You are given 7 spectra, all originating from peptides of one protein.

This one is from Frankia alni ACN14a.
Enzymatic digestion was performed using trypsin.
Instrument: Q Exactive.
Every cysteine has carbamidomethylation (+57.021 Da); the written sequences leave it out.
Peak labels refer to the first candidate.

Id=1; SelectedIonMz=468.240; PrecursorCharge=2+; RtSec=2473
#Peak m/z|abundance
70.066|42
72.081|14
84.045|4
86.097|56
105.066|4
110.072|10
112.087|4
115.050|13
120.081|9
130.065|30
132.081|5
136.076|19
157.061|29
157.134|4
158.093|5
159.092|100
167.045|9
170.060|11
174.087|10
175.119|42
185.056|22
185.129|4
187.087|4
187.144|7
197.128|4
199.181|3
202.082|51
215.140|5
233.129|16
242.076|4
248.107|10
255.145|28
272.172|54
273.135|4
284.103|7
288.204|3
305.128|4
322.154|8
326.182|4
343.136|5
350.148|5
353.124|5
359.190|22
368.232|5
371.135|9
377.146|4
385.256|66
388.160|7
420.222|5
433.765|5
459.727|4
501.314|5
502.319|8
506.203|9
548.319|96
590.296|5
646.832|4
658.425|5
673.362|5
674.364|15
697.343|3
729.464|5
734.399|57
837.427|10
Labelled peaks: y1 175.119 | y2 272.172 | y3 385.256 | y4 548.319 | y5 734.399 | b2 202.082 | b3 388.160 | y1-NH3 158.093 | y2-NH3 255.145 | y3-NH3 368.232 | y5-NH3^2+ 359.190 | b2-NH3 185.056 | b3-NH3 371.135 | a2 174.087 | prec-NH3^2+ 459.727 | int WY-CO 322.154 | int WY 350.148 | P immonium 70.066 | L/I immonium 86.097 | R-NH3 immonium 112.087 | Y immonium 136.076 | W immonium 159.092
Ranking:
- SNWYLPR	almost certain

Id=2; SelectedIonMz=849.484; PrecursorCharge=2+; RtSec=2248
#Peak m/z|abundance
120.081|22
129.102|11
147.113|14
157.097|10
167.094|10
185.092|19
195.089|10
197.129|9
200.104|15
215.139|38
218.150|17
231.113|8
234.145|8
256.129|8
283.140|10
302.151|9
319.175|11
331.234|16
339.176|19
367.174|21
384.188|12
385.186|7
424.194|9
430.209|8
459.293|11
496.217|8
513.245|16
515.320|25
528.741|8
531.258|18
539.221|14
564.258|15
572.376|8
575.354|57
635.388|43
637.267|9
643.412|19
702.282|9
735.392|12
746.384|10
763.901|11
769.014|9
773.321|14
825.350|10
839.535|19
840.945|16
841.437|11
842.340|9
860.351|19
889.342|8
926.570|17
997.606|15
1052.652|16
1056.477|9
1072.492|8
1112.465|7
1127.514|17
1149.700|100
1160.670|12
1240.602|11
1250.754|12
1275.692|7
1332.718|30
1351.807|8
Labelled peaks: y1 147.113 | y2 234.145 | y5 515.320 | y6 643.412 | y10 1052.652 | y11 1149.700 | y11^2+ 575.354 | y12 1250.754 | y13 1351.807 | b3 200.104 | y1-H2O 129.102 | b5-H2O 430.209 | b6-H2O 531.258 | int PPAQLK 635.388 | F immonium 120.081
Ranking:
- AGAFTTPPAQLKPALSK	almost certain
Probably mixed in: TAGHGDYASPVALQLAK/2 at m/z 849.95, with y2 218.150 | y3 331.234 | b4 367.174 | b5 424.194 | y4 459.293 | b6 539.221 | y5 572.376 | b7 702.282 | b8 773.321 | y8 839.535 | b9 860.351 | y9 926.570 | y10 997.606 | b11 1056.477 | b12 1127.514 | y11 1160.670 | b13 1240.602 | y12 1275.692 | y13 1332.718

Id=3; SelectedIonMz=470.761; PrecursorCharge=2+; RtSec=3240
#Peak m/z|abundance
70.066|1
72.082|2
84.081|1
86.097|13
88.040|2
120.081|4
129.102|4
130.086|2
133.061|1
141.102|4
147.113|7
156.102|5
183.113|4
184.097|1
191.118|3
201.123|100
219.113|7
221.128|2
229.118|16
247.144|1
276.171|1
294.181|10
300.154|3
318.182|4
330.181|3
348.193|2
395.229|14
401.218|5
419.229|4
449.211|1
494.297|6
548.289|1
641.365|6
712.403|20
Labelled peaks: y1 147.113 | y2 294.181 | y3 395.229 | y4 494.297 | y5 641.365 | y6 712.403 | b2 229.118 | b3 300.154 | y1-H2O 129.102 | y1-NH3 130.086 | y2-H2O 276.171 | y6-NH3^2+ 348.193 | a1 88.040 | a2 201.123 | int AF-CO 191.118 | int AF 219.113 | int FV 247.144 | int AFV 318.182 | int AFVT 419.229 | V immonium 72.082 | K-NH3 immonium 84.081 | L/I immonium 86.097 | F immonium 120.081
Ranking:
- DIAFVTFK	almost certain

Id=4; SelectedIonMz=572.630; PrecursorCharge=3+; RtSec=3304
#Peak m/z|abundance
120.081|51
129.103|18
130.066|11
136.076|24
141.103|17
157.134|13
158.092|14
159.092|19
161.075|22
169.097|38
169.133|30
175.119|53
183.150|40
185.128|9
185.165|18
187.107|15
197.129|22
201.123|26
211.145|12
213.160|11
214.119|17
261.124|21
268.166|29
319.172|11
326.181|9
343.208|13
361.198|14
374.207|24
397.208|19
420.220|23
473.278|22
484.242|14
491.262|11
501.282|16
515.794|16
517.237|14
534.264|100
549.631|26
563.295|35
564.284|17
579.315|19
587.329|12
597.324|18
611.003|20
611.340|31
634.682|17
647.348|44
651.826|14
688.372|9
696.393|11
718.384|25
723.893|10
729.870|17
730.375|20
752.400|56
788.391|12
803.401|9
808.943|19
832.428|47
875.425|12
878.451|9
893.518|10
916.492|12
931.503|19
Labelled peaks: y1 175.119 | y3 319.172 | y4 420.220 | y5 534.264 | y6 647.348 | y7 718.384 | y8 832.428 | y9 931.503 | y1-NH3 158.092 | y5-NH3 517.237 | a2 161.075 | int PVA 268.166 | int PVAE 397.208 | int PVAES 484.242 | int PVAESI 597.324
Ranking:
- GMPVAESIVNAINTSGR	almost certain

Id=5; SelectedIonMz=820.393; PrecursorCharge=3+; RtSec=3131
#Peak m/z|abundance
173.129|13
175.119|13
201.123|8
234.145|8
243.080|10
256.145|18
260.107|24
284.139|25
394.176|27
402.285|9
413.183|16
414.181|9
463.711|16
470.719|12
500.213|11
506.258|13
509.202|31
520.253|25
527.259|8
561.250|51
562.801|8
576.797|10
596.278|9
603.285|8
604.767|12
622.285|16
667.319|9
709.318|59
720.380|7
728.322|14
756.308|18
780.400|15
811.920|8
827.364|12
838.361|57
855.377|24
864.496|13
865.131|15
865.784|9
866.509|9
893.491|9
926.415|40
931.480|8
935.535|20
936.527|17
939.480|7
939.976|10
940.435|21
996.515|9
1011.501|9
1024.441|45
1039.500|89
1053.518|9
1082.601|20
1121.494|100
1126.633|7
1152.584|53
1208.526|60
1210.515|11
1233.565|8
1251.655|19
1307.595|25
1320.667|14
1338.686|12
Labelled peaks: y2 234.145 | y3 394.176 | y4 509.202 | y5 622.285 | y6 709.318 | y7 838.361 | y8 1024.441 | y9 1121.494 | y9^2+ 561.250 | y10 1208.526 | y10^2+ 604.767 | y11 1307.595 | b2 260.107 | b7 756.308 | b8 855.377 | b9 926.415 | b9^2+ 463.711 | b10 1039.500 | b10^2+ 520.253 | b11 1152.584 | b11^2+ 576.797 | b12 1251.655 | b13 1338.686 | b13-H2O 1320.667 | a10 1011.501 | int SI-CO 173.129 | int SI 201.123 | int PW-CO 256.145 | int PW 284.139 | int PWE 413.183 | int SPWE 500.213 | int PWESID 728.322
Ranking:
- VCTSGNHVALIVSPWESIDCSK	almost certain

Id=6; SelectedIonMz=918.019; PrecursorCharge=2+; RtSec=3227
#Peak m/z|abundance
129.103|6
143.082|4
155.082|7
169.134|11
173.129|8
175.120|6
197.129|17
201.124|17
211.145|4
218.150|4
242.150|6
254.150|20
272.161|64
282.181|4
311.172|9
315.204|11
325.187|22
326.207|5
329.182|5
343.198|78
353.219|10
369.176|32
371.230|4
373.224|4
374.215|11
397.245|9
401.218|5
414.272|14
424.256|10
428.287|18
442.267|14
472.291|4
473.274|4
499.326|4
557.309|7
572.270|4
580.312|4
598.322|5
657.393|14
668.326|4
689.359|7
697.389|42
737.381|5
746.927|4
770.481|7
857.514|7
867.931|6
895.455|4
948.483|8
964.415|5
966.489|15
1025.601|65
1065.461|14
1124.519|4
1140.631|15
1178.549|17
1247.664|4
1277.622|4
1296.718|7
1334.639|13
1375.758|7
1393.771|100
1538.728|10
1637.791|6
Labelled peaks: y2 218.150 | y4 428.287 | y5 499.326 | y7 657.393 | y8 770.481 | y9 857.514 | y11 1025.601 | y12 1140.631 | y14 1296.718 | y15 1393.771 | y15^2+ 697.389 | y16^2+ 746.927 | b2 201.124 | b3 272.161 | b4 343.198 | b5 442.267 | y1-H2O 129.103 | y15-H2O 1375.758 | b3-H2O 254.150 | b4-H2O 325.187 | b5-H2O 424.256 | a2 173.129 | a4 315.204 | a5 414.272 | int AA 143.082 | int PG 155.082 | int PL 211.145 | int AAV 242.150 | int APL 282.181 | int ASLG 329.182 | int PGVD 369.176
Ranking:
- SLAAVPGVDPASLGTAPLAK	almost certain
Probably mixed in: VPVGFGVLTCDTVDQAR/2 at m/z 917.46, with y1 175.120 | b2 197.129 | b4 353.219 | y3 374.215 | b6 557.309 | y6 689.359 | y8 964.415 | y9 1065.461 | y10 1178.549 | y11 1277.622 | y12 1334.639 | y14 1538.728 | y15 1637.791

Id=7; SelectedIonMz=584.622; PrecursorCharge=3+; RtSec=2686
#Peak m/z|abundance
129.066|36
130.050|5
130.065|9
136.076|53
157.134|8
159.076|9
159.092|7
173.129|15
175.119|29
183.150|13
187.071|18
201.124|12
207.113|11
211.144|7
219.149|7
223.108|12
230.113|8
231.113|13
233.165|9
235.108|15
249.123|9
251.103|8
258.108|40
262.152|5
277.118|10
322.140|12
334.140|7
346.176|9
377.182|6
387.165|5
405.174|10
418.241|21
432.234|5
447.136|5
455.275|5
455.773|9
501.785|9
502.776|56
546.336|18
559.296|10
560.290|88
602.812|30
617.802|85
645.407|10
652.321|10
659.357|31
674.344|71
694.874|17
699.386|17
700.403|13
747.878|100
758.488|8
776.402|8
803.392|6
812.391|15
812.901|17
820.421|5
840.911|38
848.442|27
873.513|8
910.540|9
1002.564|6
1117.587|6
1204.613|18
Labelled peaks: y1 175.119 | y3 432.234 | y5 652.321 | y7 848.442 | y8^2+ 502.776 | y9^2+ 560.290 | y10^2+ 617.802 | y11^2+ 674.344 | y12^2+ 747.878 | y14^2+ 840.911 | b2 129.066 | b3 258.108 | b4 405.174 | y13-H2O^2+ 803.392 | b4-H2O 387.165 | a3 230.113 | a4 377.182 | int GE-CO 159.076 | int GE 187.071 | int EF-CO 249.123 | int EF 277.118 | int GEF 334.140 | Y immonium 136.076 | W immonium 159.092
Ranking:
- AGEFIDDRPVGYWAR	almost certain
Probably mixed in: LSYALSDEDLVKGVSR/3 at m/z 584.64, with b2 201.124 | y2 262.152 | y4 418.241 | y5 546.336 | y6 645.407 | y7 758.488 | y8 873.513 | y9 1002.564 | y10 1117.587 | y11 1204.613

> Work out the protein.
Integral membrane export protein (FRAAL0423, Q0RTK0).

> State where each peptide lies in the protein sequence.
AGAFTTPPAQLKPALSK (77-93), VCTSGNHVALIVSPWESIDCSK (94-115), GMPVAESIVNAINTSGR (271-287), AGEFIDDRPVGYWAR (355-369), SLAAVPGVDPASLGTAPLAK (455-474), DIAFVTFK (475-482), SNWYLPR (706-712).

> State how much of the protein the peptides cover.
106 of 756 residues (14%).